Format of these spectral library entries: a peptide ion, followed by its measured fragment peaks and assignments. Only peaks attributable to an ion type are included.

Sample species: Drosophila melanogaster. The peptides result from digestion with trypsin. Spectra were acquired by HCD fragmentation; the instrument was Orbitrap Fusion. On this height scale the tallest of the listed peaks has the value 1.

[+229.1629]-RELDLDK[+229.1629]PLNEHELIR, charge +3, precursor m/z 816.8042
158.092|0.07 y1-NH3
175.119|0.55 y1
230.170|1.00 whole tag
372.215|0.09 b4 2+
386.271|0.12 b1
401.286|0.16 y3
486.271|0.09 b6 2+
664.900|0.10 b7 2+
667.388|0.26 y5
726.398|0.19 b4-NH3
739.438|0.43 y10 2+
739.939|0.58 y10 2+ iso1
743.424|0.57 b4
811.131|0.16 p-NH3 3+
826.990|0.08 b10 2+
853.493|0.13 y12 2+
853.995|0.26 y12 2+ iso1
891.511|0.10 b11 2+
892.014|0.15 b11 2+ iso1
910.473|0.10 y7
954.509|0.16 b6-NH3
971.535|0.74 b6
1023.558|0.06 y8
1024.562|0.07 b13 2+
1025.064|0.14 b13 2+ iso1
1120.609|0.25 y9
How sure: 99%